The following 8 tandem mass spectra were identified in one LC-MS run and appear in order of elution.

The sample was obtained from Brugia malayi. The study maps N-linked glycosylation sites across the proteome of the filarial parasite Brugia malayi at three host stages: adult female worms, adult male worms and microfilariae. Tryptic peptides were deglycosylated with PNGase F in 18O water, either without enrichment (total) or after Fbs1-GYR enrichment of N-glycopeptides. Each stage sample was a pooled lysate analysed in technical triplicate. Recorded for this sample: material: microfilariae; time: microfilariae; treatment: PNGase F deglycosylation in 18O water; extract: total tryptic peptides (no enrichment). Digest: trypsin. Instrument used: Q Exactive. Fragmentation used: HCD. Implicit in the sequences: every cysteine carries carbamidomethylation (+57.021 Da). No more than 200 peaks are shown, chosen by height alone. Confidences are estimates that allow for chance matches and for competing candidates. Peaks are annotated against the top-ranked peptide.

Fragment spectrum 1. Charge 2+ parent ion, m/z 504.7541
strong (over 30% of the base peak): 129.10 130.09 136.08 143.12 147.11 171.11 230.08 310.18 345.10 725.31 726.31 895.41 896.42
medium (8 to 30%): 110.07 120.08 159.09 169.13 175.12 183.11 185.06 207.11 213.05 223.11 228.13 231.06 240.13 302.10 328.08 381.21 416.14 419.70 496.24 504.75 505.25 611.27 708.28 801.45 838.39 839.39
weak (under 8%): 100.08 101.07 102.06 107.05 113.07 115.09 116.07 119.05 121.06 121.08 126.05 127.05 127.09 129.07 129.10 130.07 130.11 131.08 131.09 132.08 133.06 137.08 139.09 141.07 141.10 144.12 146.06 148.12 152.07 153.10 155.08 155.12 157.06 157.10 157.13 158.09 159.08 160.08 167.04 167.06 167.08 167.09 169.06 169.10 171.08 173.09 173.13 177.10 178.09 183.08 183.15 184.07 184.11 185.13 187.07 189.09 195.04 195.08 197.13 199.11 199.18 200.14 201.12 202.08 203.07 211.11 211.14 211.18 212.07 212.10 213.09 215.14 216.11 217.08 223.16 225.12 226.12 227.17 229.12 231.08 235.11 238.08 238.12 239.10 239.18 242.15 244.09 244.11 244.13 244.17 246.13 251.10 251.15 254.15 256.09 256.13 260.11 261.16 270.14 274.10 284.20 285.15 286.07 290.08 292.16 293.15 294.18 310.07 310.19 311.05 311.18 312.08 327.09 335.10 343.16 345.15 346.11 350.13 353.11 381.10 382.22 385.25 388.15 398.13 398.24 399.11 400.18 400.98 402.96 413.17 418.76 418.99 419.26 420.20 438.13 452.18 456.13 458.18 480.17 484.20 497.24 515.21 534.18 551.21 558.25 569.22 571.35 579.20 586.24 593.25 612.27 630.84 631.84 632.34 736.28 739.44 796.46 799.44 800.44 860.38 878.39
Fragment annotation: y1 = 147.11, y2 = 310.18, y3 = 381.21, y4 = 496.24, y5 = 611.27, y6 = 725.31, y7 = 838.39, y7 2+ = 419.70, y8 = 895.41, b2 = 171.11, b3 = 284.20, b4 = 398.24, y1-H2O = 129.10, y1-NH3 = 130.09, y2-H2O = 292.16, y2-NH3 = 293.15, y5-H2O = 593.25, y6-NH3 = 708.28, y8-NH3 = 878.39, b2-H2O = 153.10, a2 = 143.12, precursor 2+ = 504.75, internal DA-CO = 159.08, internal DA = 187.07, internal IN-CO = 200.14, internal ND-CO = 202.08, internal DD-CO = 203.07, internal AY-CO = 207.11, internal IN = 228.13, internal ND = 230.08, internal DD = 231.06, internal AY = 235.11, internal GIN = 285.15, internal DDA = 302.10, internal IND = 343.16, internal NDD = 345.10, internal DAY = 350.13, internal GIND = 400.18, internal NDDA = 416.14, internal INDD = 458.18, Y immonium = 136.08, y1-H2O isotope = 130.11, y1-NH3 isotope = 131.09, Y immonium isotope = 137.08, a2 isotope = 144.12, y1 isotope = 148.12, internal ND isotope = 231.08, y2 isotope = 311.18, internal NDD isotope = 346.11, y3 isotope = 382.22, y7 2+ isotope = 420.20, y4 isotope = 497.24, precursor 2+ isotope = 505.25, y5 isotope = 612.27, y6 isotope = 726.31, y7 isotope = 839.39, y8 isotope = 896.42
Call: LGINDDAYK [confident, 99%]
Chemical formula: C44H69N11O16
Bonds covered: 8 of 8
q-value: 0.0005

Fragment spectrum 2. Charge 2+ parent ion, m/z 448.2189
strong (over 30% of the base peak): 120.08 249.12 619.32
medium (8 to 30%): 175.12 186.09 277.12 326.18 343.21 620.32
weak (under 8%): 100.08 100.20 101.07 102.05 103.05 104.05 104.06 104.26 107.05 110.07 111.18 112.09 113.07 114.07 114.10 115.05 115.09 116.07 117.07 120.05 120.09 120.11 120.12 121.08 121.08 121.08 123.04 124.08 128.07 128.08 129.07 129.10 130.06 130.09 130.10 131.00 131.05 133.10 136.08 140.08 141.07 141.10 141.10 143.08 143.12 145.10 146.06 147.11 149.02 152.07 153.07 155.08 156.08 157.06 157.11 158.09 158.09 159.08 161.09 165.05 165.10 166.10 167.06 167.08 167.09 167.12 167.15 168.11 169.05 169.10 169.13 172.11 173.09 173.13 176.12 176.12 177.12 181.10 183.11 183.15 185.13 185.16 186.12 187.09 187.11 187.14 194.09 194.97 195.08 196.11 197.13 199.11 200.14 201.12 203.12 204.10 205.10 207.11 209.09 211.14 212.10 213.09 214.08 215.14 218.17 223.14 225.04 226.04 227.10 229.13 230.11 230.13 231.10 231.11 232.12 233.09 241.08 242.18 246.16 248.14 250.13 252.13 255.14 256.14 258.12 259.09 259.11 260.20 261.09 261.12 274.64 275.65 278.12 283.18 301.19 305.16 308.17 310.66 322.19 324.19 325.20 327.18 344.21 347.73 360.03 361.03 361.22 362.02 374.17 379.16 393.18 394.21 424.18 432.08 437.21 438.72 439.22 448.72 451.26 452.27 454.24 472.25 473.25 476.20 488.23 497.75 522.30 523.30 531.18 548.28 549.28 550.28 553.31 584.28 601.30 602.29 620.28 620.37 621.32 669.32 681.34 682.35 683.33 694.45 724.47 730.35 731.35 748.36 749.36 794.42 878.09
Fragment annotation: y1 = 175.12, y2 = 246.16, y3 = 343.21, y4 = 472.25, y5 = 619.32, y6 = 748.36, b2 = 277.12, b3 = 424.18, y1-H2O = 157.11, y1-NH3 = 158.09, y2-NH3 = 229.13, y3-H2O = 325.20, y3-NH3 = 326.18, y4-H2O = 454.24, y5-H2O = 601.30, y5-NH3 = 602.29, y6-H2O = 730.35, b2-H2O = 259.11, a2 = 249.12, internal PA-CO = 141.10, internal PA = 169.10, internal EP-CO = 199.11, internal EP-H2O = 209.09, internal EP = 227.10, internal FEP = 374.17, E immonium = 102.05, R-NH3 immonium = 112.09, F immonium = 120.08, y1 isotope = 176.12, a2 isotope = 250.13, b2 isotope = 278.12, y3-NH3 isotope = 327.18, y3 isotope = 344.21, y4 isotope = 473.25, y5 isotope = 620.32, y5 2nd isotope = 621.32, y6-H2O isotope = 731.35, y6 isotope = 749.36
Call: FEFEPAR [confident, 99%]
Chemical formula: C42H58N10O12
Bonds covered: 6 of 6
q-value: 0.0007

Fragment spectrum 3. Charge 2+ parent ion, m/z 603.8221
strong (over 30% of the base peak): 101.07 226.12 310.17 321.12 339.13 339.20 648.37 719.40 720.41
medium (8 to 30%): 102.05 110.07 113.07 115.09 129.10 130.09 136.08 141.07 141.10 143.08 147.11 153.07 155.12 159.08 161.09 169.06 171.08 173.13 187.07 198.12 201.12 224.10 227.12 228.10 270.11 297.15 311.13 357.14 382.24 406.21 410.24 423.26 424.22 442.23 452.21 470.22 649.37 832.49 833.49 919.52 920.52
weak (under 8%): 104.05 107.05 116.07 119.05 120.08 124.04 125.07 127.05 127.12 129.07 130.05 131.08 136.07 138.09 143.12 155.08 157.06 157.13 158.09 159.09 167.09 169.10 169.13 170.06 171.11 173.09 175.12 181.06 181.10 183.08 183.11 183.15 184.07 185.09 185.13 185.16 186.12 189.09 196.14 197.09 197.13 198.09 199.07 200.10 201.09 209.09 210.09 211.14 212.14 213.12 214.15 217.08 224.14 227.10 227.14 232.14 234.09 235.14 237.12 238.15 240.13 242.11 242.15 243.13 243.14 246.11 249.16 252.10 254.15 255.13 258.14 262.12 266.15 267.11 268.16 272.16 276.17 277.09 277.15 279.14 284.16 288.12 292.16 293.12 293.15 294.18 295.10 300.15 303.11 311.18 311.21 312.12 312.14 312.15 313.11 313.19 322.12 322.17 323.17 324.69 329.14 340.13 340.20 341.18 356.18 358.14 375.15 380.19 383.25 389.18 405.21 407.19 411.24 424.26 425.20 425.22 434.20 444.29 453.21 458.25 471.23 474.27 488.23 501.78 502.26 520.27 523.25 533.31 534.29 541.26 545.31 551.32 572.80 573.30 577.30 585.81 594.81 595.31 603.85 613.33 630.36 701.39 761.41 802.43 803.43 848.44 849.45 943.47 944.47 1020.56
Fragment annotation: y1 = 147.11, y2 = 310.17, y3 = 423.26, y4 = 551.32, y5 = 648.37, y5 2+ = 324.69, y6 = 719.40, y7 = 832.49, y8 = 919.52, y9 = 1020.56, b2 = 187.07, b3 = 288.12, b4 = 375.15, b5 = 488.23, y1-H2O = 129.10, y1-NH3 = 130.09, y2-H2O = 292.16, y2-NH3 = 293.15, y4-H2O = 533.31, y4-NH3 = 534.29, y9-H2O 2+ = 501.78, b2-H2O = 169.06, b3-H2O = 270.11, b4-H2O = 357.14, b5-H2O = 470.22, b6-H2O = 541.26, a1 = 102.05, a2 = 159.08, precursor-H2O 2+ = 594.81, internal GTS-H2O = 228.10, internal GTS = 246.11, internal SIA-H2O = 254.15, internal SIA = 272.16, internal APQ = 297.15, internal PQI = 339.20, internal QIY = 405.21, internal IAPQ = 410.24, internal PQIY = 502.26, Q immonium = 101.07, Y immonium = 136.08, b2-H2O isotope = 170.06, y2 isotope = 311.18, internal PQI isotope = 340.20, b4-H2O isotope = 358.14, internal IAPQ isotope = 411.24, y3 isotope = 424.26, b5-H2O isotope = 471.23, precursor-H2O 2+ isotope = 595.31, y5 isotope = 649.37, y6 isotope = 720.41, y7 isotope = 833.49, y8 isotope = 920.52
Call: EGTSIAPQIYK [confident, 99%]
Chemical formula: C54H87N13O18
Bonds covered: 9 of 10
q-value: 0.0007

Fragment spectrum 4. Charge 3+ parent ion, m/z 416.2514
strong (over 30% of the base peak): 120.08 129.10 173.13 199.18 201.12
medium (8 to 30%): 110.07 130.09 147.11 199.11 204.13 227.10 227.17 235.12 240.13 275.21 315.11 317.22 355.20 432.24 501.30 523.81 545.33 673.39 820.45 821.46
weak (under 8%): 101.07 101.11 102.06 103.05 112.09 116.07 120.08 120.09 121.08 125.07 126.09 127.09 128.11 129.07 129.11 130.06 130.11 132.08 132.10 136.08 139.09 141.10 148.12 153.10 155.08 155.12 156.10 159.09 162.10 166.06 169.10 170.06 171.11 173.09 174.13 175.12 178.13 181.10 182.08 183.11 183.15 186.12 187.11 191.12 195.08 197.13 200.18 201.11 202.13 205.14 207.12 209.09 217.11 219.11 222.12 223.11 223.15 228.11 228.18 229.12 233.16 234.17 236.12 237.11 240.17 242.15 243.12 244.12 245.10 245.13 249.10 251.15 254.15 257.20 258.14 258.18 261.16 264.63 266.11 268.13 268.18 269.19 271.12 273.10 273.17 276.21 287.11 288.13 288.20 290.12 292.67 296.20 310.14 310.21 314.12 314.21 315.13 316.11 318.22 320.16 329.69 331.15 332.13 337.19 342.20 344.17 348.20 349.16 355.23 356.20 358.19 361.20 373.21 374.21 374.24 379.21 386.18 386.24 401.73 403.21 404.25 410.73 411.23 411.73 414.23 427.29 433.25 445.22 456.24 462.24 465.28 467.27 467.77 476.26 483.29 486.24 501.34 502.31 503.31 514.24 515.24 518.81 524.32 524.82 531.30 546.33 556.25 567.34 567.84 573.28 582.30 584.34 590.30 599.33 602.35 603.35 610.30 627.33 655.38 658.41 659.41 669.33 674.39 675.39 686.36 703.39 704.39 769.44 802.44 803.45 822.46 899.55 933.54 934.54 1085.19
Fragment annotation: y1 = 147.11, y2 = 275.21, y3 = 404.25, y4 = 501.30, y5 = 602.35, y6 = 673.39, y7 = 820.45, y7 2+ = 410.73, y8 = 933.54, y8 2+ = 467.27, y9 2+ = 523.81, b2 = 201.12, b3 = 314.21, b4 = 427.29, y1-H2O = 129.10, y1-NH3 = 130.09, y2-H2O = 257.20, y2-NH3 = 258.18, y3-H2O = 386.24, y4-H2O = 483.29, y4-H2O 2+ = 242.15, y5-H2O = 584.34, y5-H2O 2+ = 292.67, y6-H2O = 655.38, y7-H2O = 802.44, y7-H2O 2+ = 401.73, b2-H2O = 183.11, b3-H2O = 296.20, a2 = 173.13, internal AT-H2O = 155.08, internal TP-CO = 171.11, internal AT = 173.09, internal TP-H2O = 181.10, internal FA-CO = 191.12, internal TP = 199.11, internal LL-CO = 199.18, internal PE-H2O = 209.09, internal FA = 219.11, internal PE = 227.10, internal LL = 227.17, internal IF-CO = 233.16, internal EK-H2O = 240.13, internal EK = 258.14, internal IF = 261.16, internal FAT = 320.16, internal PEK-H2O = 337.19, internal PEK = 355.20, internal LIF = 374.24, internal TPEK = 456.24, K immonium = 101.11, E immonium = 102.06, F immonium = 120.08, F immonium isotope = 121.08, y1 isotope = 148.12, a2 isotope = 174.13, internal LL-CO isotope = 200.18, b2 isotope = 202.13, internal PE isotope = 228.11, internal LL isotope = 228.18, internal IF-CO isotope = 234.17, y2 isotope = 276.21, internal PEK isotope = 356.20, y7 2+ isotope = 411.23, y7 2+ 2nd isotope = 411.73, y8 2+ isotope = 467.77, y4 isotope = 502.31, y4 2nd isotope = 503.31, y9 2+ isotope = 524.32, y9 2+ 2nd isotope = 524.82, y5 isotope = 603.35, y6 isotope = 674.39, y6 2nd isotope = 675.39, y7-H2O isotope = 803.45, y7 isotope = 821.46, y7 2nd isotope = 822.46, y8 isotope = 934.54
Call: SLLIFATPEKK [confident, 99%]
Chemical formula: C59H99N13O16
Bonds covered: 9 of 10
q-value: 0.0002

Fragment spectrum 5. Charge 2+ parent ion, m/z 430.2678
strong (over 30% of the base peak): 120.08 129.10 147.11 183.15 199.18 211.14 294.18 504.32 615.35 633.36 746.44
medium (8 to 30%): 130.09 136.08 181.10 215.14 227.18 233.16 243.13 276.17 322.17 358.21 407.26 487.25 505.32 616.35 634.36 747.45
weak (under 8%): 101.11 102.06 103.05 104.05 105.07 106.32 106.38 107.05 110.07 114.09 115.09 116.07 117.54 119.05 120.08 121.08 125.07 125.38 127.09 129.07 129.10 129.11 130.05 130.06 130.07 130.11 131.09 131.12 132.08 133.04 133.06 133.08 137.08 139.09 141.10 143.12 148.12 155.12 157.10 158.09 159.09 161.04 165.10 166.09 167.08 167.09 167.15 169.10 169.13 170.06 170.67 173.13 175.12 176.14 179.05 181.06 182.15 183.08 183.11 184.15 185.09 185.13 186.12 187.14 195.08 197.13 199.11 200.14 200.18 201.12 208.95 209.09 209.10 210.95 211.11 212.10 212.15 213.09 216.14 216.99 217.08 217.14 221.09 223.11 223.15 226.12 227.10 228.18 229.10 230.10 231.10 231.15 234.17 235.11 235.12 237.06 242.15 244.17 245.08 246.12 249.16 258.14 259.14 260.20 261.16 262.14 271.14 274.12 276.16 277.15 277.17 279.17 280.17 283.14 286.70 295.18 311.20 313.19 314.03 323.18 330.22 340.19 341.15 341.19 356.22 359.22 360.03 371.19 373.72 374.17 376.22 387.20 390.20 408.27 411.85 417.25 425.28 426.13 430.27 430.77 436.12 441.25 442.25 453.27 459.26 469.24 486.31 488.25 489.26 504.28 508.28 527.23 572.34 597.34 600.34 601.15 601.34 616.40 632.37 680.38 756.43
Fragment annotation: y1 = 147.11, y2 = 294.18, y3 = 407.26, y4 = 504.32, y5 = 633.36, y6 = 746.44, y6 2+ = 373.72, b2 = 227.18, b3 = 356.22, b4 = 453.27, y1-H2O = 129.10, y1-NH3 = 130.09, y2-H2O = 276.17, y2-NH3 = 277.15, y4-H2O = 486.31, y5-H2O = 615.35, a2 = 199.18, a4 = 425.28, precursor 2+ = 430.27, internal PL-CO = 183.15, internal EP-CO = 199.11, internal EP-H2O = 209.09, internal PL = 211.14, internal IE-CO = 215.14, internal EP = 227.10, internal LF-CO = 233.16, internal IE = 243.13, internal LF = 261.16, internal IEP-H2O = 322.17, internal IEP = 340.19, internal PLF = 358.21, internal EPLF = 487.25, K immonium = 101.11, E immonium = 102.06, F immonium = 120.08, F immonium isotope = 121.08, y1-NH3 isotope = 131.09, y1 isotope = 148.12, internal PL-CO isotope = 184.15, a2 isotope = 200.18, internal PL isotope = 212.15, internal IE-CO isotope = 216.14, b2 isotope = 228.18, internal LF-CO isotope = 234.17, y2-H2O isotope = 277.17, y2 isotope = 295.18, internal IEP-H2O isotope = 323.18, internal IEP isotope = 341.19, internal PLF isotope = 359.22, y3 isotope = 408.27, precursor 2+ isotope = 430.77, internal EPLF isotope = 488.25, internal EPLF 2nd isotope = 489.26, y4 isotope = 505.32, y5-H2O isotope = 616.35, y5 isotope = 634.36, y6 isotope = 747.45
Call: IIEPLFK [confident, 98%]
Chemical formula: C43H70N8O10
Bonds covered: 6 of 6
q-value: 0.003

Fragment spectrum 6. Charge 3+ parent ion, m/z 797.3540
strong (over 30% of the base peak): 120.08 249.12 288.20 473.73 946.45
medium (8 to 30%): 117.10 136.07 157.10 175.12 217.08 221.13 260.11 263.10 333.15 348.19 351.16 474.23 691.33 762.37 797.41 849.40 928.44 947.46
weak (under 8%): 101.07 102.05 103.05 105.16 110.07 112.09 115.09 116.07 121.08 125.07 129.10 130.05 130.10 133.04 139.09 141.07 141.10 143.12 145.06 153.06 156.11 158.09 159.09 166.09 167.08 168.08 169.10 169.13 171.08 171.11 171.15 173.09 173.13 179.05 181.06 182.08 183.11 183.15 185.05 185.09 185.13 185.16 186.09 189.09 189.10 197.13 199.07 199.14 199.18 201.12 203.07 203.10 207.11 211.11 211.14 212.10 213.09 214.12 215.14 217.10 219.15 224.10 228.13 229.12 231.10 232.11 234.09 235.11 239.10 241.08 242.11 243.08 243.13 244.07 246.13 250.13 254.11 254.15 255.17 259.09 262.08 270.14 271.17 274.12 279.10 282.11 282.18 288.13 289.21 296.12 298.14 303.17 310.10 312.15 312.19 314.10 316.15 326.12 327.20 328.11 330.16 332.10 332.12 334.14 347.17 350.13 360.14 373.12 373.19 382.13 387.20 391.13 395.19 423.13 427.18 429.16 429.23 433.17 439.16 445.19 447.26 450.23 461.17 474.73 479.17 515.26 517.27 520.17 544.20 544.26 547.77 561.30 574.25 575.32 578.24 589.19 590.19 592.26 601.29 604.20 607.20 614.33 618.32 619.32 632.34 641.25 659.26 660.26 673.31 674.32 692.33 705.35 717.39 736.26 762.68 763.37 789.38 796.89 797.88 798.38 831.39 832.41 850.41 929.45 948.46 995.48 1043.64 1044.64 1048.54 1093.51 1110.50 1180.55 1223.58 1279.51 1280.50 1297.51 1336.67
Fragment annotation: y1 = 175.12, y2 = 288.20, y5 = 561.30, y6 = 618.32, y7 = 705.35, y8 = 762.37, y9 = 849.40, y10 = 946.45, y10 2+ = 473.73, y11 = 1093.51, y12 = 1180.55, b2 = 263.10, b3 = 350.13, b4 = 479.17, b5 = 592.26, b6 = 691.33, b11 = 1297.51, y1-NH3 = 158.09, y2-NH3 = 271.17, y6-NH3 = 601.29, y9-H2O = 831.39, y10-H2O = 928.44, b3-H2O = 332.12, b4-H2O = 461.17, b5-H2O = 574.25, b6-H2O = 673.31, b11-H2O = 1279.51, a2 = 235.11, internal SG = 145.06, internal PS-CO = 157.10, internal PS-H2O = 167.08, internal DS-H2O = 185.05, internal PS = 185.09, internal SE-CO = 189.09, internal SE-H2O = 199.07, internal DL-CO = 201.12, internal DS = 203.07, internal TE-CO = 203.10, internal TE-H2O = 213.09, internal EL-CO = 215.14, internal SE = 217.08, internal PSG-H2O = 224.10, internal DL = 229.12, internal TE = 231.10, internal VC-CO = 232.11, internal CT-CO = 234.09, internal EE-H2O = 241.08, internal PSG = 242.11, internal EL = 243.13, internal CT-H2O = 244.07, internal EE = 259.09, internal VC = 260.11, internal CT = 262.08, internal SEL-H2O = 312.15, internal DSE-H2O = 314.10, internal SEL = 330.16, internal DSE = 332.10, internal TEE = 360.14, internal CTE-H2O = 373.12, internal LVC = 373.19, internal CTE = 391.13, internal SELV = 429.23, internal DSEL = 445.19, internal LVCT = 474.23, internal CTEE = 520.17, E immonium = 102.05, R-NH3 immonium = 112.09, F immonium = 120.08, C(cam) immonium = 133.04, F immonium isotope = 121.08, y2 isotope = 289.21, y6 isotope = 619.32, b6-H2O isotope = 674.32, b6 isotope = 692.33, y8 isotope = 763.37, y9 isotope = 850.41, y10-H2O isotope = 929.45, y10 isotope = 947.46, y10 2nd isotope = 948.46, b11-H2O isotope = 1280.50
Call: FDSELVCTEESFPSGSGGTDLR [confident, 99%]
Chemical formula: C100H152N26O40S
Bonds covered: 15 of 21
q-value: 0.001

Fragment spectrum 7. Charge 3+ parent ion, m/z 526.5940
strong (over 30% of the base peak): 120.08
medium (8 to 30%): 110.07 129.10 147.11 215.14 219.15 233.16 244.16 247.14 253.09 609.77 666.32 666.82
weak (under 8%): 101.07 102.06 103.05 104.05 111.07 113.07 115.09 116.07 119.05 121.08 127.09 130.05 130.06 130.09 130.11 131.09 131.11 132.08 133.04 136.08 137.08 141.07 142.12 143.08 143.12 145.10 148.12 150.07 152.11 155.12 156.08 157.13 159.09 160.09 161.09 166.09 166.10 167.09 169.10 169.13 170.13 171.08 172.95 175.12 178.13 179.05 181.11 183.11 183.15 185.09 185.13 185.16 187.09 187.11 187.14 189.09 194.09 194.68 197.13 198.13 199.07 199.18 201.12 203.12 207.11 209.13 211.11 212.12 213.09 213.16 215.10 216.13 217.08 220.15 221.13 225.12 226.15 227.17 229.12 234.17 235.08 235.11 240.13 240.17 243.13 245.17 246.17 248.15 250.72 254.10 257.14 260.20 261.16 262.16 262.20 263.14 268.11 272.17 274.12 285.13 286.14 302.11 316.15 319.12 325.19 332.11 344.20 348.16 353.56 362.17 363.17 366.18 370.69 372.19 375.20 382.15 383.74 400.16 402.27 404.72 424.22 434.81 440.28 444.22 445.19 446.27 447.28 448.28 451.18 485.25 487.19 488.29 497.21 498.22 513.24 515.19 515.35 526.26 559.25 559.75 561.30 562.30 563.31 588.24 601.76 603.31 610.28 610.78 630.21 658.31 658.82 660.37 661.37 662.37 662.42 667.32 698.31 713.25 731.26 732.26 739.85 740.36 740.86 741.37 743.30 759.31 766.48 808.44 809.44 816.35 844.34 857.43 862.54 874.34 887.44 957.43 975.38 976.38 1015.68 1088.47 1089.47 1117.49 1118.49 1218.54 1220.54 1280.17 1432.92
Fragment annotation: y1 = 147.11, y2 = 244.16, y3 = 375.20, y4 = 488.29, y5 = 603.31, y6 2+ = 370.69, y7 = 887.44, y7 2+ = 444.22, y9 = 1117.49, y9 2+ = 559.25, y10 = 1218.54, y10 2+ = 609.77, y11 2+ = 666.32, y12 2+ = 739.85, b2 = 247.14, y1-H2O = 129.10, y1-NH3 = 130.09, y2-H2O = 226.15, a2 = 219.15, internal IT-CO = 187.14, internal TD-CO = 189.09, internal IT-H2O = 197.13, internal TD-H2O = 199.07, internal DI-CO = 201.12, internal IT = 215.14, internal TD = 217.08, internal DI = 229.12, internal FI-CO = 233.16, internal HD = 253.09, internal FH-CO = 257.14, internal FI = 261.16, internal FH = 285.13, internal TDD = 332.11, internal HDI = 366.18, internal DFH = 400.16, internal ITDD = 445.19, internal HDIM = 497.21, internal FHDI = 513.24, internal DDFH = 515.19, M immonium = 104.05, H immonium = 110.07, F immonium = 120.08, H immonium isotope = 111.07, F immonium isotope = 121.08, y1-NH3 isotope = 131.09, y1 isotope = 148.12, internal IT-H2O isotope = 198.13, a2 isotope = 220.15, internal FI-CO isotope = 234.17, y2 isotope = 245.17, b2 isotope = 248.15, internal HD isotope = 254.10, internal FI isotope = 262.16, internal FH isotope = 286.14, internal HDIM isotope = 498.22, y9 2+ isotope = 559.75, y10 2+ isotope = 610.28, y10 2+ 2nd isotope = 610.78, y11 2+ isotope = 666.82, y11 2+ 2nd isotope = 667.32, y12 2+ isotope = 740.36, y12 2+ 2nd isotope = 740.86, y9 isotope = 1118.49
Call: VFITDDFHDIMPK [confident, 99%]
Chemical formula: C73H108N16O21S
Bonds covered: 11 of 12
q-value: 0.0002

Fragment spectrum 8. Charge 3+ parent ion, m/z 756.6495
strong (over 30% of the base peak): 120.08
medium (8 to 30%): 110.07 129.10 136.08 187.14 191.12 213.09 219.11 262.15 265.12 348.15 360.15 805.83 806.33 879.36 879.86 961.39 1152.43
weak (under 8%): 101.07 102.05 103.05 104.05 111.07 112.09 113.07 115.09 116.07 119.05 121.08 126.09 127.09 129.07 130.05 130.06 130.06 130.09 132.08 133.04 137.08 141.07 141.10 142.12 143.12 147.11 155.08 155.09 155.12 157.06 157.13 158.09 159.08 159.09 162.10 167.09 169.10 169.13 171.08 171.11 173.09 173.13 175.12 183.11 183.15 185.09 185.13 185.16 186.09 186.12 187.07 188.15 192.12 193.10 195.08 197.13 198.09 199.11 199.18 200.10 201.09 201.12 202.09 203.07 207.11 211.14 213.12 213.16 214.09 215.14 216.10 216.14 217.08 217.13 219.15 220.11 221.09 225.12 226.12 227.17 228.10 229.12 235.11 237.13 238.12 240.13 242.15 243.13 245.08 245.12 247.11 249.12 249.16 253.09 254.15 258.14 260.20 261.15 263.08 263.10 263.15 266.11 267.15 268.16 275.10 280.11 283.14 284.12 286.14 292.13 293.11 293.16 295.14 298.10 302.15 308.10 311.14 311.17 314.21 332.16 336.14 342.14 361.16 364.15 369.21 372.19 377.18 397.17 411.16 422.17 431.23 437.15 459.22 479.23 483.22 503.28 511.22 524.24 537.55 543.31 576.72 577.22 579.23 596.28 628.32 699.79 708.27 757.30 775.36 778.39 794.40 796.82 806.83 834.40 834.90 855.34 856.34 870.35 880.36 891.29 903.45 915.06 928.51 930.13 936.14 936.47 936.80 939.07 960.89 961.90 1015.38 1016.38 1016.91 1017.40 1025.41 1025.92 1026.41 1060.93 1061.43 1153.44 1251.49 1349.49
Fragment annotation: y1 = 175.12, y2 = 262.15, y3 = 377.18, y5 = 579.23, y6 = 708.27, y7 = 855.34, y8 = 1015.38, y9 = 1152.43, y9 2+ = 576.72, y10 = 1251.49, y11 2+ = 699.79, y13 2+ = 805.83, y14 2+ = 879.36, y15 2+ = 960.89, y16 2+ = 1025.41, y17 2+ = 1060.93, b2 = 219.11, b3 = 348.15, b4 = 511.22, b7 = 870.35, y1-NH3 = 158.09, y2-NH3 = 245.12, y3-NH3 = 360.15, y13-H2O 2+ = 796.82, y16-NH3 2+ = 1016.91, a2 = 191.12, a4 = 483.22, internal AE-CO = 173.09, internal PD-CO = 185.09, internal AE = 201.09, internal SD = 203.07, internal PD = 213.09, internal ES = 217.08, internal DF-CO = 235.11, internal VH = 237.13, internal DF = 263.10, internal EY-CO = 265.12, internal EY-H2O = 275.10, internal CF-CO = 280.11, internal YF-CO = 283.14, internal EY = 293.11, internal HC = 298.10, internal CF = 308.10, internal YF = 311.14, internal AEY = 364.15, internal VHC = 397.17, internal CFE = 437.15, internal PDFV = 459.22, internal PDFVH = 596.28, E immonium = 102.05, H immonium = 110.07, R-NH3 immonium = 112.09, F immonium = 120.08, C(cam) immonium = 133.04, Y immonium = 136.08, H immonium isotope = 111.07, F immonium isotope = 121.08, Y immonium isotope = 137.08, a2 isotope = 192.12, internal PD isotope = 214.09, b2 isotope = 220.11, y2 isotope = 263.15, y3-NH3 isotope = 361.16, y9 2+ isotope = 577.22, y13 2+ isotope = 806.33, y13 2+ 2nd isotope = 806.83, y7 isotope = 856.34, y14 2+ isotope = 879.86, y15 2+ isotope = 961.39, y15 2+ 2nd isotope = 961.90, y8 isotope = 1016.38, y16 2+ isotope = 1025.92, y16 2+ 2nd isotope = 1026.41, y17 2+ isotope = 1061.43, y9 isotope = 1153.44
Call: FAEYFPDFVHCFESDDSR [confident, 99%]
Chemical formula: C103H134N24O33S
Bonds covered: 15 of 17
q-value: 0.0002